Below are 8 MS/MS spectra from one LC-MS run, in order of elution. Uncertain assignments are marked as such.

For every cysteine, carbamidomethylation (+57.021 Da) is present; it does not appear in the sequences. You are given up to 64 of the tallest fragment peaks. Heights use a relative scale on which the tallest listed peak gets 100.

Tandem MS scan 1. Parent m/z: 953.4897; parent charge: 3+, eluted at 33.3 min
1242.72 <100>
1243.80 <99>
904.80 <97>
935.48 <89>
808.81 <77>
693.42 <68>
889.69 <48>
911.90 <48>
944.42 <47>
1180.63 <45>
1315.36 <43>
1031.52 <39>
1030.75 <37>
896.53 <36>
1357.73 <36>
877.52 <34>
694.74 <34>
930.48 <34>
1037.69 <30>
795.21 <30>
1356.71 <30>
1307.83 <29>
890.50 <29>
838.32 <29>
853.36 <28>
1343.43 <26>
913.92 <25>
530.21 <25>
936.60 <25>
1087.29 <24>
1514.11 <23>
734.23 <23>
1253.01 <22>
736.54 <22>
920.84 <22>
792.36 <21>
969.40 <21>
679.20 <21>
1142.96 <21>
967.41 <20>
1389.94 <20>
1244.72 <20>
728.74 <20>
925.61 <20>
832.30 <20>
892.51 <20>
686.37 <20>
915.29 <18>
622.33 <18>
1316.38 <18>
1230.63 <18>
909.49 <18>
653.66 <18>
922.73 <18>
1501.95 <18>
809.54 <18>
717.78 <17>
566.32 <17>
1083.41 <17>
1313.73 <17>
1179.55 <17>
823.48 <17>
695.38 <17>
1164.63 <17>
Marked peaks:
y5 693.42
b13++ 694.74
b15++ 808.81
b8 823.48
y23+++ 877.52
y15++ 911.90
b17++ 915.29
b9 922.73
y16++ 969.40
y8 1030.75
b10 1037.69
y18++ 1087.29
y20++ 1179.55
y10 1242.72
y23++ 1315.36
y11 1357.73
b14 1501.95
Possible identities:
#1 TKGLTGQHVDTLHLN(+0.98)PDTHVYAFHR 0.55
#2 another sequence or form 0.45

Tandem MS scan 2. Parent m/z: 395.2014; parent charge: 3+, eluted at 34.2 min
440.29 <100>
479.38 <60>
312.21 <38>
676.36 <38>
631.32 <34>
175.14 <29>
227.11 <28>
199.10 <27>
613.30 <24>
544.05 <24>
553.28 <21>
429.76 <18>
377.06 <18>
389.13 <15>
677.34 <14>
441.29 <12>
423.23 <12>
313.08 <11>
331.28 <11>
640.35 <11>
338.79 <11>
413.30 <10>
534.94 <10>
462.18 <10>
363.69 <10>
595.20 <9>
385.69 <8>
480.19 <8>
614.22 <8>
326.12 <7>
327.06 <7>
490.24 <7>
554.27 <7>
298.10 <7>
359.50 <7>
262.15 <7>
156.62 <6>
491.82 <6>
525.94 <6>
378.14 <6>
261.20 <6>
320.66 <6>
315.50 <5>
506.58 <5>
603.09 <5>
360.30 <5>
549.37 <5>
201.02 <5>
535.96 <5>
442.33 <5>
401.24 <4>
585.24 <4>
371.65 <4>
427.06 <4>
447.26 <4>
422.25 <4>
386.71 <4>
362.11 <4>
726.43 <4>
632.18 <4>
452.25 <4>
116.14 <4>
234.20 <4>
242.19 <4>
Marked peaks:
y1 175.14
a2 199.10
b2 227.11
y2 312.21
y5++ 320.66
b3 326.12
b7-H2O++ 363.69
b4 413.30
y3-H2O 422.25
y3-NH3 423.23
y7++ 429.76
y3 440.29
y3 iso1 441.29
y8++ 479.38
y9-H2O++ 534.94
y9++ 544.05
y4 553.28
y4 iso1 554.27
b6-H2O 613.30
b6-H2O iso1 614.22
b6 631.32
b6 iso1 632.18
y5 640.35
Possible identities:
#1 PEVSMSIQHR 0.99
Peptide ends: one end was not made by the enzyme

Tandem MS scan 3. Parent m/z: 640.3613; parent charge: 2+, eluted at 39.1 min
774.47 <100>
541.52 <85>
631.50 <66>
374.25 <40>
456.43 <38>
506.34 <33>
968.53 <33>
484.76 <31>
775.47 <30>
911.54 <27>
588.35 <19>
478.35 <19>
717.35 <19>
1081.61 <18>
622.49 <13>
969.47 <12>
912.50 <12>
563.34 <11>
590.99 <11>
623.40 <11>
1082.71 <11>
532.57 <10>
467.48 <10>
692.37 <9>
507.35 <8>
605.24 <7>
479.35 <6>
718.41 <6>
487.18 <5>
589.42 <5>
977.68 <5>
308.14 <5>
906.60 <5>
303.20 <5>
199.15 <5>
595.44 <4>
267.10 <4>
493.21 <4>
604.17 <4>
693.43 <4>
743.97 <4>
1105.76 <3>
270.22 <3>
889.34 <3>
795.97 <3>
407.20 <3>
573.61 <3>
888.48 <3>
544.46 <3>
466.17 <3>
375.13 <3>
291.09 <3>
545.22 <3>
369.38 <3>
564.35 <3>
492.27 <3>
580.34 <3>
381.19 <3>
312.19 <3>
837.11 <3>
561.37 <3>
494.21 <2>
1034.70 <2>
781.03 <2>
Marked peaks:
b2 199.15
y3 303.20
b3 312.19
b4 369.38
y4 374.25
y4 iso1 375.13
y9++ 456.43
a5 478.35
y10++ 484.76
y5 487.18
b5 506.34
b5 iso1 507.35
y11++ 541.52
b6 563.34
b6 iso1 564.35
y6 588.35
y6 iso1 589.42
y12++ 590.99
parent-H2O++ 631.50
b7 692.37
b7 iso1 693.43
y7 717.35
y7 iso1 718.41
y8 774.47
b9-H2O 888.48
b9 906.60
y9 911.54
y9 iso1 912.50
y10 968.53
y10 iso1 969.47
b10 977.68
b11 1034.70
y11 1081.61
y11 iso1 1082.71
b12 1105.76
Possible identities:
#1 VVLGHGETLAGAR 0.99
Peptide ends: one end was not made by the enzyme

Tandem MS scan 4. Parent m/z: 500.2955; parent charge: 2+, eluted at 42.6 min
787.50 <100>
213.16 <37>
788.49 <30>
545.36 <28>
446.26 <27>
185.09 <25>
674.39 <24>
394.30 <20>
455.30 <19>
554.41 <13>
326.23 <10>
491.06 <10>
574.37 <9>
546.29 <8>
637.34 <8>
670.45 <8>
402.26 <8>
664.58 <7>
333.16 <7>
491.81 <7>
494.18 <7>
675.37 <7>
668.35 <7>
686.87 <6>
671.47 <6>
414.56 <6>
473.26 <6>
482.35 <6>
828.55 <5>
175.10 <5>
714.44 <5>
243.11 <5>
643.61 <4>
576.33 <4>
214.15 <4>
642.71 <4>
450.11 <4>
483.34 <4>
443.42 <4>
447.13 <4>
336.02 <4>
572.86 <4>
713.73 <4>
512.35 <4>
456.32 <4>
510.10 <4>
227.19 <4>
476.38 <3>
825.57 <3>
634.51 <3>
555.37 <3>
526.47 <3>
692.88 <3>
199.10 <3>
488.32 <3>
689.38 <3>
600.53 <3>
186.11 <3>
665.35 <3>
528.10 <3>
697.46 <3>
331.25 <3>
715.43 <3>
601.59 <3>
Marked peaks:
y1 175.10
a2 185.09
b2 213.16
b3 326.23
y3 331.25
y7++ 394.30
y4 446.26
y4 iso1 447.13
b4 455.30
b4 iso1 456.32
y5 545.36
y5 iso1 546.29
b5 554.41
b5 iso1 555.37
y6 674.39
y6 iso1 675.37
y7 787.50
y7 iso1 788.49
b8 825.57
Possible identities:
#1 LVLEVN(+0.98)GVR 0.95

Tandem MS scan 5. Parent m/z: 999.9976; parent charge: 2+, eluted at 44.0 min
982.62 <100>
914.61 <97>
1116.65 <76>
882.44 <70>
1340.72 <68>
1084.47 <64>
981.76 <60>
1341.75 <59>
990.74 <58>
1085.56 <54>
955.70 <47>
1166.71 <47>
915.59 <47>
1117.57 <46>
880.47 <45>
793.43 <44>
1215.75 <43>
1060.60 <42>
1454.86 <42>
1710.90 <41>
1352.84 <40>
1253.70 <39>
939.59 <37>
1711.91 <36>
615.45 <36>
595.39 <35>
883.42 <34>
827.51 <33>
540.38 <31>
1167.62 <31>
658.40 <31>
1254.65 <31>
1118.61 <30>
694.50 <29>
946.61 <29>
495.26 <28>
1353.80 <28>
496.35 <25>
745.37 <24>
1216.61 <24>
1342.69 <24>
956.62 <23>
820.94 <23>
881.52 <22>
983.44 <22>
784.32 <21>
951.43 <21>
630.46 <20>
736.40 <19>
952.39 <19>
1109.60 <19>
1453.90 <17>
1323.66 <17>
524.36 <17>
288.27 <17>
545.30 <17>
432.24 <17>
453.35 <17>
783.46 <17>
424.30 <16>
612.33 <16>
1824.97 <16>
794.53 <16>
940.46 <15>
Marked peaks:
y2-H2O 288.27
b4 432.24
y3 453.35
b11++ 524.36
y4 540.38
b5 545.30
a6 630.46
b6 658.40
y6 736.40
b7 745.37
y16++ 784.32
y7 793.43
y7 iso1 794.53
y8 880.47
y8 iso1 881.52
b10 946.61
y9 951.43
parent-H2O++ 990.74
y11 1109.60
y12 1166.71
y12 iso1 1167.62
y13 1253.70
y13 iso1 1254.65
y14-NH3 1323.66
y14 1340.72
y14 iso1 1341.75
y15 1453.90
Possible identities:
#1 SSKELLSSGGTASGPVSFMR picked at isotope +1 0.90

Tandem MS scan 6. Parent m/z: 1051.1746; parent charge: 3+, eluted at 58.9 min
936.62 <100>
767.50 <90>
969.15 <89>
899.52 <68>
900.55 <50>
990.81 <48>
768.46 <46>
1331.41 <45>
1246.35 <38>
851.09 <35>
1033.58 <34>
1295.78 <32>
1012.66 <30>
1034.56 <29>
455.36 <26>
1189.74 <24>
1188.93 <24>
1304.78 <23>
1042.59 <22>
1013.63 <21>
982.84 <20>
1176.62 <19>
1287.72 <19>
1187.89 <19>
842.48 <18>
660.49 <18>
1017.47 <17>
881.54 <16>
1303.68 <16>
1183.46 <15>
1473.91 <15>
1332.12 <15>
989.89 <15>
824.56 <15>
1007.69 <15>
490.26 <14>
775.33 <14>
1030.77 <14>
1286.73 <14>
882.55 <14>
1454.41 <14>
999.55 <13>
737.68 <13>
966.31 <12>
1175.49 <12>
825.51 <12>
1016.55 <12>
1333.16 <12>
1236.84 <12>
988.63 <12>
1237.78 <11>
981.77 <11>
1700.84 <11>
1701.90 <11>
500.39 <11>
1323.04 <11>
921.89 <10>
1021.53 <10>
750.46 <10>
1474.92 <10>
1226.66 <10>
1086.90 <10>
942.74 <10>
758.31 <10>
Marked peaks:
b5 490.26
b7 660.49
b8 775.33
b24+++ 899.52
y17++ 1030.77
y10 1176.62
b22++ 1183.46
y20++ 1188.93
y21++ 1246.35
y11-H2O or y22-H2O++ 1286.73
y11-NH3 1287.72
y22++ 1295.78
y11 1304.78
y23++ 1331.41
b26++ 1454.41
y26++ 1473.91
Possible identities:
#1 GFGDIAVDSDNKYMYGIQYIGGW(+15.99)KPDPK picked at isotope +1 0.75
#2 GFGDIAVDSDNKYMYGIQYIGGWKP(+15.99)DPK picked at isotope +1 0.10
#3 another sequence or form 0.15

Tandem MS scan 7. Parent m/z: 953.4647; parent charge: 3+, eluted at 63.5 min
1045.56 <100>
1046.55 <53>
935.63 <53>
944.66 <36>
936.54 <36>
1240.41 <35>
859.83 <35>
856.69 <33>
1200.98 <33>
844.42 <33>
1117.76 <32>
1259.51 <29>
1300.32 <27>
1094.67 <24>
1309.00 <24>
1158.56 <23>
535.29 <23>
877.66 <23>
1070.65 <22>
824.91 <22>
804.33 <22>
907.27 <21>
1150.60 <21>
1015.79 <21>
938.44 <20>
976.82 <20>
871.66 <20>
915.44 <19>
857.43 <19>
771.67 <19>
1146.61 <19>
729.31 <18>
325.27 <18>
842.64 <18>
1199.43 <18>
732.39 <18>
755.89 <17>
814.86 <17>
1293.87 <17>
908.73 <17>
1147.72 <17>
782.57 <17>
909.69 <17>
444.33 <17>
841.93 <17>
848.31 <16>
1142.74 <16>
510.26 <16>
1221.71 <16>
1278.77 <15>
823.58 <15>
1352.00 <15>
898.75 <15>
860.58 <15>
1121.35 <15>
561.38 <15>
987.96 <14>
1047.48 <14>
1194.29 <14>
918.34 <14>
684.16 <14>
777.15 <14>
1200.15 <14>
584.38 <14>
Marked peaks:
b3-H2O 325.27
a4 444.33
b7 771.67
b8 842.64
b16++ 856.69
y17++ 859.83
y9-NH3 860.58
y9 877.66
y27+++ 915.44
y11 1045.56
y11 iso1 1046.55
b10 1070.65
y12 1146.61
y12 iso1 1147.72
y23++ 1158.56
y24++ 1194.29
b12 1278.77
y13 1293.87
b26++ 1300.32
Possible identities:
#1 DKVEAEVADLAHGTQ(+0.98)FTPASVMGGADIK 0.60
#2 another sequence or form 0.40

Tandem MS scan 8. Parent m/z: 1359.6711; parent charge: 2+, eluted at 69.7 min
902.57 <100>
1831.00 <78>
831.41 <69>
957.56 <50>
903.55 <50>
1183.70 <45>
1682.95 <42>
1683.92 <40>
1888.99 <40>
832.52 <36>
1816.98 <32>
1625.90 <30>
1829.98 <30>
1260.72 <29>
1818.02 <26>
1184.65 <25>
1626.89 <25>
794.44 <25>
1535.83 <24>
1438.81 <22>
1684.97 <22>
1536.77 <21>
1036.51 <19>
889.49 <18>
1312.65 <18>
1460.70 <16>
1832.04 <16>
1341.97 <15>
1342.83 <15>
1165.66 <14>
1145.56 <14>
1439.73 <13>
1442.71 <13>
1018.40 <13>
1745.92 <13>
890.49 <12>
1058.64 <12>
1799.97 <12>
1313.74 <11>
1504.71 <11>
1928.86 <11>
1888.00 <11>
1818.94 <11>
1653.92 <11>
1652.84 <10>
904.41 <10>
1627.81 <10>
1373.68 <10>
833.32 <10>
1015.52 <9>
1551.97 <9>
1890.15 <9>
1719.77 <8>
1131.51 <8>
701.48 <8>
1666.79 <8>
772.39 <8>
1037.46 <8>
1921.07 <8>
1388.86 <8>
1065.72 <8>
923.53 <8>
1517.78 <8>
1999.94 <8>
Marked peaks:
b8-H2O 701.48
b9-H2O 772.39
y7 831.41
y7 iso1 832.52
b10 889.49
b10 iso1 890.49
y8 902.57
y8 iso1 903.55
y9 1015.52
b11 1036.51
b11 iso1 1037.46
a12 1065.72
y11-H2O 1165.66
y11 1183.70
y11 iso1 1184.65
y12 1312.65
y12 iso1 1313.74
b15-H2O 1388.86
b16-H2O 1517.78
b16 1535.83
b16 iso1 1536.77
y15 1625.90
y15 iso1 1626.89
y16 1682.95
y16 iso1 1683.92
b19 1816.98
b19 iso1 1818.02
y17 1829.98
b20 1888.00
y19 1999.94
Possible identities:
#1 LFSDGAGAAVFGPSEEPAIAPTQWGSR 0.90
Peptide ends: one end was not made by the enzyme

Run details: Sample source (organism): Cutibacterium granulosum DSM 20700. The protease here was trypsin. Instrument: Orbitrap Fusion Lumos, CID. Fragment masses are of low resolution, good to about 0.5 m/z.